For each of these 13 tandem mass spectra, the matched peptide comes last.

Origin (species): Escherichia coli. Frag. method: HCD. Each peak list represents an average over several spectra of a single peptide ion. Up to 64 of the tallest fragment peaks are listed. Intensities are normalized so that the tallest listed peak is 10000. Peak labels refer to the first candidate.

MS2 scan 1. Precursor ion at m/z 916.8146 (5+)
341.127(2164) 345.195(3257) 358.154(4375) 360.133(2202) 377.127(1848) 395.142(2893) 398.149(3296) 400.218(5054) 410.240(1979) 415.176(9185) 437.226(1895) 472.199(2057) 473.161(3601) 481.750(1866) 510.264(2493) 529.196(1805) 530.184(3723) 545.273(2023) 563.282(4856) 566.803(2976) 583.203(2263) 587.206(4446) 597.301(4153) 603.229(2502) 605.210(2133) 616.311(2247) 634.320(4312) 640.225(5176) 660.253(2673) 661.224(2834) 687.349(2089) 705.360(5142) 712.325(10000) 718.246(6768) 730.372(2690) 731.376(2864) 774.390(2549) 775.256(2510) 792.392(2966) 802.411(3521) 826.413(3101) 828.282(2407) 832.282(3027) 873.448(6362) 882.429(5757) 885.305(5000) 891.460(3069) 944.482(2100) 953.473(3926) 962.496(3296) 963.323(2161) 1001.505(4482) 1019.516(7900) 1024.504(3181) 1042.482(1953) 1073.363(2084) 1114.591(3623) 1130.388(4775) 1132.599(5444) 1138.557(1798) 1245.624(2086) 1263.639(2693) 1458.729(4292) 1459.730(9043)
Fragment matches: y4-H2O = 377.127 | y4 = 395.142 | b4 = 400.218 | b5-H2O = 545.273 | b5 = 563.282 | y6 = 583.203 | internal PKNDAA = 597.301 | b6-H2O = 616.311 | b6 = 634.320 | y7 = 640.225 | b7-H2O = 687.349 | b7 = 705.360 | b8-H2O = 774.390 | b8 = 792.392 | y9 = 828.282 | b9-H2O = 873.448 | y10 = 885.305 | b9 = 891.460 | b10-H2O = 944.482 | b10 = 962.496 | b11-H2O = 1001.505 | b11 = 1019.516 | y12 = 1073.363 | b12-H2O = 1114.591 | y13 = 1130.388 | b12 = 1132.599 | b13-H2O = 1245.624 | b13 = 1263.639
Ranking:
1. SALQYAASVAGLMITTEC(+57.02)MVTDLPKNDAADLGAAGGMGGMGGMGGMM (0.90)

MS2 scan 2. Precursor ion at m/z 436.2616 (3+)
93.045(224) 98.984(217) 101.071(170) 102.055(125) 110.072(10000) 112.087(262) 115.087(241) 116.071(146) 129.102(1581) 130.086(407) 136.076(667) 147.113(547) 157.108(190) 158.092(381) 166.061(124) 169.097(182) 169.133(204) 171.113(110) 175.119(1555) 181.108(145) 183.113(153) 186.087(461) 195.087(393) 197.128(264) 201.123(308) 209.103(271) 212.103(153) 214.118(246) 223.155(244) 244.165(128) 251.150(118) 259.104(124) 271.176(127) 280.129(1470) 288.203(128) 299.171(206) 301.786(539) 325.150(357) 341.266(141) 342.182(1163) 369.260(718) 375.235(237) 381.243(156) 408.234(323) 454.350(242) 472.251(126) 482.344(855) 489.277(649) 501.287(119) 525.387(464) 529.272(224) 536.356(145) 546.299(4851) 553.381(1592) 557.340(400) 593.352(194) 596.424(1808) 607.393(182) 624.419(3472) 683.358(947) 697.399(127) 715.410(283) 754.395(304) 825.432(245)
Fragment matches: immonium H = 110.072 | immonium R-NH3 = 112.087 | y1-H2O = 157.108 | y1-NH3 = 158.092 | y1 = 175.119 | internal AH-CO = 181.108 | internal SL-H2O = 183.113 | internal HG = 195.087 | internal SL = 201.123 | internal AH = 209.103 | internal GNS = 259.104 | y2-NH3 = 271.176 | y2 = 288.203 | a3 = 341.266 | y6²⁺ = 342.182 | b3 = 369.260 | y3 = 375.235 | b7²⁺ = 381.243 | a4 = 454.350 | y4-NH3 = 472.251 | b4 = 482.344 | y4 = 489.277 | b10-H2O²⁺ = 501.287 | a5 = 525.387 | y5-NH3 = 529.272 | b5-NH3 = 536.356 | y5 = 546.299 | b5 = 553.381 | a6 = 596.424 | b6-NH3 = 607.393 | b6 = 624.419 | y6 = 683.358 | y7 = 754.395 | y8 = 825.432
Ranking:
1. RVIIAAHGNSLR (0.99)

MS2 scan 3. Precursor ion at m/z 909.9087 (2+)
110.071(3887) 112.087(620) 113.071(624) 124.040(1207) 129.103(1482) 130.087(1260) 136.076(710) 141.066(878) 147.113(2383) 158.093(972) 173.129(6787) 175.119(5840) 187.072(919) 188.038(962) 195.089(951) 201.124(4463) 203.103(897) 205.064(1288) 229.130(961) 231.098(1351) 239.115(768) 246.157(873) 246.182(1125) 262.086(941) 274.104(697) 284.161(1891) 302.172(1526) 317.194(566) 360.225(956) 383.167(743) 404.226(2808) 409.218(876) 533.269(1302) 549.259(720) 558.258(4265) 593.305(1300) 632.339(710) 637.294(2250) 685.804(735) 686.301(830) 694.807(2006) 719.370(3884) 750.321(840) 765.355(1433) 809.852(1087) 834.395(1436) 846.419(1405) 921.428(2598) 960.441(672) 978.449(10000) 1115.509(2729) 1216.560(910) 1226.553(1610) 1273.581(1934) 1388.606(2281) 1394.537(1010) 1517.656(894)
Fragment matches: immonium H = 110.071 | immonium R-NH3 = 112.087 | y1-NH3 = 158.093 | a2 = 173.129 | y1 = 175.119 | internal HG = 195.089 | b2 = 201.124 | internal TE-CO = 203.103 | y2-NH3 = 229.130 | internal TE = 231.098 | internal TH = 239.115 | y2 = 246.157 | internal N(+0.98)GT = 274.104 | b3-H2O = 284.161 | b3 = 302.172 | y3 = 317.194 | internal THGS = 383.167 | y4 = 404.226 | y5 = 533.269 | y11-H2O²⁺ = 549.259 | y11²⁺ = 558.258 | y6 = 632.339 | y13²⁺ = 637.294 | y14-H2O²⁺ = 685.804 | b7-H2O = 686.301 | y14²⁺ = 694.807 | y7 = 719.370 | y15-H2O²⁺ = 750.321 | y16²⁺ = 809.852 | y8 = 834.395 | y9 = 921.428 | y10-H2O = 960.441 | y10 = 978.449 | y11 = 1115.509 | y12 = 1216.560 | y13 = 1273.581 | y14 = 1388.606 | y15 = 1517.656
Ranking:
1. SLTEN(+0.98)GTHGSDSVESAAR (0.99)

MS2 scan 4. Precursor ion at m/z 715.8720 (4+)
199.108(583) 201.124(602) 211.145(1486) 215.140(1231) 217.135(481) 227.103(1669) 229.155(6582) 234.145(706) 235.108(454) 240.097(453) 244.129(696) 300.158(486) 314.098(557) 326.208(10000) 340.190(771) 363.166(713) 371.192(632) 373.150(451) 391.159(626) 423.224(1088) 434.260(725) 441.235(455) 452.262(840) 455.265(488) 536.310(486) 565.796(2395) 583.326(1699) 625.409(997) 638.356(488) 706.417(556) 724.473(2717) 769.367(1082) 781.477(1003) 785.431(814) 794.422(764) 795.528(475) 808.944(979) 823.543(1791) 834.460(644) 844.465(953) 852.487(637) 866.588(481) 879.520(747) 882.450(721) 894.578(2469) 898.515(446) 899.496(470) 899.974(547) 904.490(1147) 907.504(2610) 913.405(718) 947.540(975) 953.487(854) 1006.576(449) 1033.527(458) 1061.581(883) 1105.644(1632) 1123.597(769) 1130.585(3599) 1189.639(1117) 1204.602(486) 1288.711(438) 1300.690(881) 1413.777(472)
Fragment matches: b2 = 201.124 | y4 = 452.262 | y17³⁺ = 583.326 | y7 = 769.367 | y8 = 882.450 | y9 = 953.487 | y11 = 1123.597
Ranking:
1. SLPAEWSNIDILVNNAGLALGMEPAHK (0.90)

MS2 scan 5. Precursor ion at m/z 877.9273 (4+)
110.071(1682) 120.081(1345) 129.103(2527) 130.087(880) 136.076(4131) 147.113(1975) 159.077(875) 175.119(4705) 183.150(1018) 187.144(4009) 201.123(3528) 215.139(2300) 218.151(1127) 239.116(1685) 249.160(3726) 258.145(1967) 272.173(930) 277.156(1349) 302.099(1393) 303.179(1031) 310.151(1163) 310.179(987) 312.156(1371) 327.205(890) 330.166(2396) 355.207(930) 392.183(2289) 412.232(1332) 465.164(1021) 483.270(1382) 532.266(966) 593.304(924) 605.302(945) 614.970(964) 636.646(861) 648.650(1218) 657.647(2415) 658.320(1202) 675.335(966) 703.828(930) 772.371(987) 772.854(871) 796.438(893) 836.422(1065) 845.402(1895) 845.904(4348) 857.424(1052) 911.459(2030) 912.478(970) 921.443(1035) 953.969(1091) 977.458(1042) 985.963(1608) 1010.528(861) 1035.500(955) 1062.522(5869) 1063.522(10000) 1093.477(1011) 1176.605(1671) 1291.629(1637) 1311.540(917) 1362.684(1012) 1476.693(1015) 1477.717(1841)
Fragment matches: immonium H = 110.071 | y1-H2O = 129.103 | y1-NH3 = 130.087 | immonium Y = 136.076 | y1 = 147.113 | y2-NH3 = 201.123 | y2 = 218.151 | y3 = 355.207 | y4 = 412.232 | y5 = 483.270 | b17³⁺ = 657.647 | b12²⁺ = 703.828 | b13²⁺ = 772.371 | y8 = 796.438 | b15²⁺ = 857.424 | y9 = 911.459 | y9 isotope = 912.478 | b16²⁺ = 921.443 | b17-NH3²⁺ = 977.458 | b17²⁺ = 985.963 | y10 = 1010.528 | b18²⁺ = 1035.500
Ranking:
1. RPGM(+15.99)YTDTTRPNHLGQEVIDNSVDEALAGHAK (0.90)

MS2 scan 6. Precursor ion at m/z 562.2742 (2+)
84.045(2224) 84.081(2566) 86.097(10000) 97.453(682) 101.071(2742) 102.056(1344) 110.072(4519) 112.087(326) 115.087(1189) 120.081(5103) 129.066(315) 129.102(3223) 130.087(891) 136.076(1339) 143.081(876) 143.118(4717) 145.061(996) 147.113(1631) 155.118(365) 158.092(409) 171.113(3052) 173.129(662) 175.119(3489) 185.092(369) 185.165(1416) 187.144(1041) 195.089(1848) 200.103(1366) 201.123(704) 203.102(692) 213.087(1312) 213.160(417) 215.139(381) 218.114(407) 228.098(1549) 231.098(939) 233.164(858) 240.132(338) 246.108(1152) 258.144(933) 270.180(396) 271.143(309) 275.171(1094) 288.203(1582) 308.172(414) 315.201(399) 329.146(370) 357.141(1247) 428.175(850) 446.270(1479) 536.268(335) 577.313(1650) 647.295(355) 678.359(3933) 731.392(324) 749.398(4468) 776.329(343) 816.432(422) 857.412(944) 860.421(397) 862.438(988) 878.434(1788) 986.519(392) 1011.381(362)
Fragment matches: immonium E-H2O = 84.045 | immonium L/I = 86.097 | immonium E = 102.056 | immonium R-NH3 = 112.087 | b2 = 145.061 | y1-NH3 = 158.092 | y1 = 175.119 | a3 = 218.114 | b3-H2O = 228.098 | b3 = 246.108 | y2 = 288.203 | b4-H2O = 357.141 | b5-H2O = 428.175 | y4 = 446.270 | y5 = 577.313 | y6 = 678.359 | y7-H2O = 731.392 | y7 = 749.398 | y8-H2O = 860.421 | y8 = 878.434
Ranking:
1. SGTEATMSAIR (0.99)

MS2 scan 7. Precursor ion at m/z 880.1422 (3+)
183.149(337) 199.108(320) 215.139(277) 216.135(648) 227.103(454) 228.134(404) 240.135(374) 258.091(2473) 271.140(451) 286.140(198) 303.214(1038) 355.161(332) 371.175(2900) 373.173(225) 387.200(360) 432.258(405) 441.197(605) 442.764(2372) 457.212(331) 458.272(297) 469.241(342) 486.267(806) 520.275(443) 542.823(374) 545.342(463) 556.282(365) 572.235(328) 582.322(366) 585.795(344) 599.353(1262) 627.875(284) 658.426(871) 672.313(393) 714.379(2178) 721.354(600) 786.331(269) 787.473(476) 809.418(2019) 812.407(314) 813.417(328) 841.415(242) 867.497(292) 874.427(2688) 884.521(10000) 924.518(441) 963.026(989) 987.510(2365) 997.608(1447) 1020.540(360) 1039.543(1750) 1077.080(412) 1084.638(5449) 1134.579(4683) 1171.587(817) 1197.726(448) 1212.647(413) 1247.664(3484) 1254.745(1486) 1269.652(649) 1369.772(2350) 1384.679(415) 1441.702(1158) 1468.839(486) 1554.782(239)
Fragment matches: b2-NH3 = 199.108 | b2 = 216.135 | internal PE = 227.103 | internal GNV = 271.140 | internal DGI = 286.140 | y2 = 303.214 | internal DGIS = 373.173 | b4 = 387.200 | y3 = 432.258 | internal DPLD = 441.197 | y7²⁺ = 442.764 | internal PLDM = 457.212 | a5 = 458.272 | b5-NH3 = 469.241 | b5 = 486.267 | b10²⁺ = 520.275 | y9²⁺ = 542.823 | y4 = 545.342 | internal PLDMV = 556.282 | b6-NH3 = 582.322 | b11²⁺ = 585.795 | b6 = 599.353 | y11²⁺ = 627.875 | y5 = 658.426 | b7 = 714.379 | b14²⁺ = 721.354 | y6 = 787.473 | b16-H2O²⁺ = 812.407 | y7-NH3 = 867.497 | y7 = 884.521 | b9 = 924.518 | y17²⁺ = 963.026 | y8 = 997.608 | y18²⁺ = 1020.540 | b10 = 1039.543 | y19²⁺ = 1077.080 | y9 = 1084.638 | y10 = 1197.726 | y11 = 1254.745 | b12 = 1269.652 | y12 = 1369.772 | b13 = 1384.679 | b14 = 1441.702 | y13 = 1468.839 | b15 = 1554.782
Ranking:
1. SKGNVIDPLDMVDGISLPELLEKR (0.99)

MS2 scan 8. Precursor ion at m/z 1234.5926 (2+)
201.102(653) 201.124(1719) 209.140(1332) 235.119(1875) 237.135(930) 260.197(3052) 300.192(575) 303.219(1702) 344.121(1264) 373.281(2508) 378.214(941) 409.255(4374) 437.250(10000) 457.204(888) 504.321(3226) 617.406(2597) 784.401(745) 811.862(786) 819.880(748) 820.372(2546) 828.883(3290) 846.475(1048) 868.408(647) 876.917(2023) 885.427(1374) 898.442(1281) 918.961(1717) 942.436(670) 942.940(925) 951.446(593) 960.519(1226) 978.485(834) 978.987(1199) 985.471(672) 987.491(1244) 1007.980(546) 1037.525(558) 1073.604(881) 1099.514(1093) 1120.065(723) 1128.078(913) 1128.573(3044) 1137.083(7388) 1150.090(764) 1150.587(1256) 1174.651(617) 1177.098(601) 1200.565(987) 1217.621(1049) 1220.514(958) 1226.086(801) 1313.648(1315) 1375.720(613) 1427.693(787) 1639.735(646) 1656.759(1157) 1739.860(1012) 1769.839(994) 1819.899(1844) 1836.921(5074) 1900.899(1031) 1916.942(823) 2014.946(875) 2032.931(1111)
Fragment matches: b2 = 201.124 | y2 = 260.197 | b3 = 300.192 | y3 = 373.281 | a4 = 409.255 | b4 = 437.250 | y5 = 617.406 | b7 = 784.401 | b8 = 898.442 | y16-H3PO4²⁺ = 918.961 | b9 = 985.471 | b10 = 1099.514 | b20-H3PO4²⁺ = 1120.065 | parent-NH3²⁺ = 1226.086 | y16-H3PO4 = 1836.921
Ranking:
1. SIVHPSYNSNT(+79.97)LN(+0.98)N(+0.98)DIMLIKL (0.95)

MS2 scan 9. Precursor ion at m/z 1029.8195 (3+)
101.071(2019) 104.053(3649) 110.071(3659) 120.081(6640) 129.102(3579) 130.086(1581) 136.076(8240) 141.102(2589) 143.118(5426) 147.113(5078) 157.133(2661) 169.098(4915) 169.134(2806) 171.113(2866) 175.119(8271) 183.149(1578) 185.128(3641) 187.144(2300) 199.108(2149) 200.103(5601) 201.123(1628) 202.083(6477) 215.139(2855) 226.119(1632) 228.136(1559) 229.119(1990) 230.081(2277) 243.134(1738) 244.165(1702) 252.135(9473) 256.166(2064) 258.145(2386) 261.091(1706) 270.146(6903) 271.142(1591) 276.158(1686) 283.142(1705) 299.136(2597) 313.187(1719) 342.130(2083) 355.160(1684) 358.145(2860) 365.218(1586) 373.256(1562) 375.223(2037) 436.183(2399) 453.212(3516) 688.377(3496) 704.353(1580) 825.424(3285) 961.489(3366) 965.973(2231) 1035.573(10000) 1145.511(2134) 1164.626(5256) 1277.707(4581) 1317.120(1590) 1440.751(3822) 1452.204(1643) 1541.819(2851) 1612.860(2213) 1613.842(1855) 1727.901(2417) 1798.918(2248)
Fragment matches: immonium M = 104.053 | immonium H = 110.071 | immonium Y = 136.076 | y1 = 175.119 | y4-NH3²⁺ = 243.134 | internal PAT-H2O = 252.135 | internal PAT = 270.146 | internal DPE = 342.130 | internal PEM = 358.145 | y3 = 373.256 | y5 = 688.377 | y6 = 825.424 | y8 = 1035.573 | y9 = 1164.626 | y10 = 1277.707 | y11 = 1440.751 | y12 = 1541.819 | y13 = 1612.860 | y13 isotope = 1613.842 | y14 = 1727.901 | y15 = 1798.918
Ranking:
1. SN(+0.98)PATIMTDPEMADATYIEPIHWEVVR (0.90)

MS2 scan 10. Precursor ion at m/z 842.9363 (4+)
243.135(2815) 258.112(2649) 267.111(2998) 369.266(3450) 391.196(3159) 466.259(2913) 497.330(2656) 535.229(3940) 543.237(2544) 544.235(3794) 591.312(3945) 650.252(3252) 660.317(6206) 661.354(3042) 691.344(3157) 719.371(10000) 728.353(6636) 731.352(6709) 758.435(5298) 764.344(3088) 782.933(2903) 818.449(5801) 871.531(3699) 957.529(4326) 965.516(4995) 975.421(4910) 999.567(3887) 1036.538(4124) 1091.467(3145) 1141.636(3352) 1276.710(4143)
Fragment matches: internal GEA = 258.112 | b3 = 369.266 | y3 = 391.196 | b4 = 497.330 | y5 = 591.312 | y6 = 719.371 | b6 = 758.435 | b14-H2O²⁺ = 782.933 | y7 = 818.449 | b7 = 871.531 | y8 = 965.516 | b8 = 999.567 | y9 = 1036.538
Ranking:
1. RLVQFNIQQGIDGLYVGGSTGEAFVQSLSER (0.90)

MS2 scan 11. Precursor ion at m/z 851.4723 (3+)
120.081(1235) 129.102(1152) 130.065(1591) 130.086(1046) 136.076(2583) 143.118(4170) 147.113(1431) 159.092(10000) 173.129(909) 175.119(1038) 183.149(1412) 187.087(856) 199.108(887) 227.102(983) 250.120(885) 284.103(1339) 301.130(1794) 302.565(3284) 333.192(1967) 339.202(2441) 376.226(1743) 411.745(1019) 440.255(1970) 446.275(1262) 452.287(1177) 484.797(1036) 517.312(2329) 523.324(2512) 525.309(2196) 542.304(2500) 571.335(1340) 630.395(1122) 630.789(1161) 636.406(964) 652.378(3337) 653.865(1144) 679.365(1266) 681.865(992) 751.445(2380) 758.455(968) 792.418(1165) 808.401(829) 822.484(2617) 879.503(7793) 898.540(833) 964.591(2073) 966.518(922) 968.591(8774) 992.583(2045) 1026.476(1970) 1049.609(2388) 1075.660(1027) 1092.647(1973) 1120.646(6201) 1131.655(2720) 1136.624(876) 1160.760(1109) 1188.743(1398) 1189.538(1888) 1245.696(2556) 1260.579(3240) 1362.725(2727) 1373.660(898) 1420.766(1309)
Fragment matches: y1-H2O = 129.102 | y1-NH3 = 130.086 | immonium Y = 136.076 | y1 = 147.113 | immonium W = 159.092 | internal EP-CO = 199.108 | internal EP = 227.102 | y2 = 333.192 | internal PIQ = 339.202 | b7²⁺ = 376.226 | b8²⁺ = 411.745 | b9²⁺ = 440.255 | y3 = 446.275 | internal PIQI = 452.287 | y8²⁺ = 484.797 | y4 = 517.312 | internal PIQIA = 523.324 | b11²⁺ = 525.309 | y5 = 630.395 | internal PIQIAL = 636.406 | b6 = 652.378 | b13²⁺ = 653.865 | b7 = 751.445 | y6 = 758.455 | b8 = 822.484 | b9 = 879.503 | a10 = 964.591 | y8 = 968.591 | b10 = 992.583 | b11 = 1049.609 | a12 = 1092.647 | b12 = 1120.646 | y9 = 1131.655
Ranking:
1. REPLGVVAGIGAWN(+0.98)YPIQIALWK (0.99)

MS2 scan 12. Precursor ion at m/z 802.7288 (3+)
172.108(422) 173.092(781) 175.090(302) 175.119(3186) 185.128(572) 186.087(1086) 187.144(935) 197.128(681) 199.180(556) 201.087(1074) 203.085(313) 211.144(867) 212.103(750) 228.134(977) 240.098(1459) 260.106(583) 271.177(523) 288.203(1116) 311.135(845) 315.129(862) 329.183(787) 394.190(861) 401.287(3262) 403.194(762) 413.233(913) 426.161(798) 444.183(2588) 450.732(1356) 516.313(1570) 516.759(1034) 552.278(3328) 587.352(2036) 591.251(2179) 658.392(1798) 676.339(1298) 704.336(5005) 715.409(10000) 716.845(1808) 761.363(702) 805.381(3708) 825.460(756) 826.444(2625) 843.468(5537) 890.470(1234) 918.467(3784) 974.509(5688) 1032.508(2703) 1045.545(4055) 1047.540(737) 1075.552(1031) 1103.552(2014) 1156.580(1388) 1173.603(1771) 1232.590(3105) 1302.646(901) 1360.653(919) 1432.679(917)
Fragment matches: internal AE-CO = 173.092 | internal AM-CO = 175.090 | y1 = 175.119 | internal NA = 186.087 | internal AE = 201.087 | internal AM = 203.085 | internal LN = 228.134 | internal MQ = 260.106 | y2-NH3 = 271.177 | y2 = 288.203 | internal NAE = 315.129 | internal TLN = 329.183 | b7-H2O²⁺ = 394.190 | y3 = 401.287 | b7²⁺ = 403.194 | y8-H2O²⁺ = 413.233 | b4 = 444.183 | b8-H2O²⁺ = 450.732 | y4 = 516.313 | b9²⁺ = 516.759 | b10²⁺ = 552.278 | y5 = 587.352 | b5 = 591.251 | y6 = 658.392 | a6 = 676.339 | b6 = 704.336 | y7 = 715.409 | b13²⁺ = 716.845 | b7 = 805.381 | y8-H2O = 825.460 | y8-NH3 = 826.444 | y8 = 843.468 | a8 = 890.470 | b8 = 918.467 | y9 = 974.509 | b9 = 1032.508 | y10 = 1045.545 | a10 = 1075.552 | b10 = 1103.552 | y11-H2O = 1156.580 | b11 = 1232.590 | b13 = 1432.679
Ranking:
1. RGDDFITLNAEQ(+0.98)AMQGAADILR (0.90)
2. RGDDFITLN(+0.98)AEQAMQGAADILR (0.05)

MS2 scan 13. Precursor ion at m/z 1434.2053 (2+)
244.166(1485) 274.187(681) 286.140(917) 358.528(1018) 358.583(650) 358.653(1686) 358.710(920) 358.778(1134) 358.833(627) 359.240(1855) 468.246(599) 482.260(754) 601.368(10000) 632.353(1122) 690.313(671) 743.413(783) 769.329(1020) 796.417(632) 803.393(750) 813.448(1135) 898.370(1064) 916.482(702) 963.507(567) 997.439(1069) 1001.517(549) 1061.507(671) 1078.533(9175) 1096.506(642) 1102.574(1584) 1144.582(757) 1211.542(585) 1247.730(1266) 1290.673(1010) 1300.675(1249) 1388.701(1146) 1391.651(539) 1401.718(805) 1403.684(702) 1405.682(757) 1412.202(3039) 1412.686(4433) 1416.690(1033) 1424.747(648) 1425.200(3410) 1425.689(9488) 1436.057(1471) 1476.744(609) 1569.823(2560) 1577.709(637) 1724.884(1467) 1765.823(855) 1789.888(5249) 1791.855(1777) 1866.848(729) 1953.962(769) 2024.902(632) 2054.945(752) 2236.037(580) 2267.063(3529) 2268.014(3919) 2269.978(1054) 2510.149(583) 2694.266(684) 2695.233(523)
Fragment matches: internal STP = 286.140 | y3 = 359.240 | y5 = 601.368 | b6 = 632.353 | y7-NH3 = 796.417 | y7 = 813.448 | b9 = 963.507 | y9 = 1001.517 | b10-NH3 = 1061.507 | b10 = 1078.533 | y10 = 1102.574 | b12 = 1290.673 | y12 = 1391.651 | parent-H2O²⁺ = 1425.200 | parent-NH3²⁺ = 1425.689 | b13 = 1476.744 | y13 = 1577.709 | b15 = 1765.823 | y15 = 1789.888 | b16 = 1866.848 | b17 = 1953.962 | b18 = 2054.945 | y19 = 2236.037 | b20 = 2267.063 | y24-NH3 = 2694.266 | y24-NH3 isotope = 2695.233
Ranking:
1. RGLAYAPYADLVWC(+57.02)ETSTPDLELAR (0.90)